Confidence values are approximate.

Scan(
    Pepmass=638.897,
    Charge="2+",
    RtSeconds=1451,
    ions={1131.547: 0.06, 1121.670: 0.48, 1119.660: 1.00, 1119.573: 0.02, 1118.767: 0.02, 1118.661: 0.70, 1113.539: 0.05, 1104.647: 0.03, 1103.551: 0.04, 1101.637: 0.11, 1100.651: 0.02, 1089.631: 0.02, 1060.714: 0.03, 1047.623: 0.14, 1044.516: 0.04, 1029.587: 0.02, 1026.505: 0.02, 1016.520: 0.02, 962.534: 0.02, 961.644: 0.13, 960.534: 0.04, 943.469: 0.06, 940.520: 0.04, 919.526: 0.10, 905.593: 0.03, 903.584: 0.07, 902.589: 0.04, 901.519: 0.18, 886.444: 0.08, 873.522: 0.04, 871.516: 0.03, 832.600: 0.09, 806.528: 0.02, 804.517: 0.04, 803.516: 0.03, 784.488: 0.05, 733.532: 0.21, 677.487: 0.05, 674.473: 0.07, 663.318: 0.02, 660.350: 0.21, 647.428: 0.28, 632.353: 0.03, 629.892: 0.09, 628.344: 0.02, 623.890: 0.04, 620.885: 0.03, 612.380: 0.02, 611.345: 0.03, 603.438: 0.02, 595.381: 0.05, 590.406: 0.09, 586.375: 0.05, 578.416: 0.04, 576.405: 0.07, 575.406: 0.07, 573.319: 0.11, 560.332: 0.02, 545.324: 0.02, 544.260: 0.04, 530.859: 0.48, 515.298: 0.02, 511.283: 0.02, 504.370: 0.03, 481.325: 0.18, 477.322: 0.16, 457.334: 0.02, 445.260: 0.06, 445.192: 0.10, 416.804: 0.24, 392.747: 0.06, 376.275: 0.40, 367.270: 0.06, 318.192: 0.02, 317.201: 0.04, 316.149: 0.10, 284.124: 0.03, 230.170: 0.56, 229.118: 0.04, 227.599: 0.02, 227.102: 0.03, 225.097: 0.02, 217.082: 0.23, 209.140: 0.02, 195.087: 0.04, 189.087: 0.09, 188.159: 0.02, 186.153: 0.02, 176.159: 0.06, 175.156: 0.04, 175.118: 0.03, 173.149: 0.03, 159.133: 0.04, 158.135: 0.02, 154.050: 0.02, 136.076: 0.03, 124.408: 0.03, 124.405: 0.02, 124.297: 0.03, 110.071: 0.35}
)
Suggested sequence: SEVEVK[TMT6plex]K[TMT6plex] (0.99)
Modified residues: a TMT 6/10/11-plex tag on K6 and a TMT 6/10/11-plex tag on K7
Elemental formula: C51[13C]8H103N11[15N]2O17
Theoretical neutral mass: 1275.7804 Da
Share of listed intensity explained: 32%
Bond coverage: 6 of 6
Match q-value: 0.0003
Neutral mass: 1275.779 Da
Identified fragments:
189.087: a(2)
217.082: b(2)
230.170: whole tag
316.149: b(3)
376.275: y(1)
445.192: b(4)
481.325: y(4)²⁺
530.859: y(5)²⁺
544.260: b(5)
586.375: y(6)-H2O²⁺
595.381: y(6)²⁺
629.892: p-H2O²⁺
733.532: y(2)
832.600: y(3)
873.522: a(6)
901.519: b(6)
961.644: y(4)
1060.714: y(5)

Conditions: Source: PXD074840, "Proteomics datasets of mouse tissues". Taxon: Mus musculus. Sample details: strain: C57BL/6N; sex: male and female mixed in TMT set. The digesting enzyme was trypsin. Instrument and fragmentation method: Orbitrap Exploris 240, HCD.